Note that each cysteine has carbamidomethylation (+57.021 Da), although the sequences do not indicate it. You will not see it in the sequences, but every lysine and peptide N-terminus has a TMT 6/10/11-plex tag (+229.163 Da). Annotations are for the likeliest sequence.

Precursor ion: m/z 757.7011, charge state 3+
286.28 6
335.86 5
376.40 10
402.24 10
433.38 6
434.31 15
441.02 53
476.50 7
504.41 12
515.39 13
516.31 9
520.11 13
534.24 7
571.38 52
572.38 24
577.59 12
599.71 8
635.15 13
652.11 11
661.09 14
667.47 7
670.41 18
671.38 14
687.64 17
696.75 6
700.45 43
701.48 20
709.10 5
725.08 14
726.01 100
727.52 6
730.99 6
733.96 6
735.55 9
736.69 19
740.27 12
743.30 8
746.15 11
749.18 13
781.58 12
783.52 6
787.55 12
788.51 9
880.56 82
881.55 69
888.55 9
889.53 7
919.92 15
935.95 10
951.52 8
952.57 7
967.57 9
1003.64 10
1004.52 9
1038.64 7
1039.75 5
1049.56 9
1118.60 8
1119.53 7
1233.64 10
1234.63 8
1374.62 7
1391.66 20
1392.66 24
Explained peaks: y3 +CVR 434.31; y4 +H 571.38; y4^2+ 286.28; y5 +V 670.41; y5^2+ 335.86; y6 +L 783.52; y7 +P 880.56; y7^2+ 441.02; y8 +A 951.52; y8^2+ 476.50; y9 +S 1038.64; y9^2+ 520.11; y10^2+ +D 577.59; y11^2+ +D 635.15; y13^2+ +TD 743.30; b2 +GD 402.24; b3 +I 515.39; b5 +GQ 700.45; b6 +S 787.55; b7 +T 888.55; b8 +D 1003.64; b9 +D 1118.60; b10 +D 1233.64; b11^2+ +S 661.09; b12 +A 1391.66; b16^2+ 919.92; y13-H2O^2+ 733.96; b12-NH3 1374.62; b5 13C 701.48; y9 13C 1039.75; b10 13C 1234.63
Leading candidate: GDIGQSTDDDSAPLVHCVR (99%)
Mods: only the fixed ones | Monoisotopic mass: 2270.0800 Da | Mass error: +0.6 ppm | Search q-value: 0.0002 | Protein's organism: Homo sapiens | Measured neutral mass: 2270.081 Da

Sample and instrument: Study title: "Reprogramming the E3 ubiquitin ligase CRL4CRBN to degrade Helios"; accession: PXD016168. Source organism: Homo sapiens. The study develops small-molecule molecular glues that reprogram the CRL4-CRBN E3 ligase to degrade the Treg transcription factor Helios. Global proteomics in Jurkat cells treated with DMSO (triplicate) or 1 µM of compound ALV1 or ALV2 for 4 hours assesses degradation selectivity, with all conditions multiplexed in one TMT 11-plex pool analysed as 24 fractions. Proteolysis: trypsin. The mass spectrometer used was Orbitrap Fusion Lumos, with CID as the fragmentation method. MS2 resolution: low (0.5 m/z tolerance).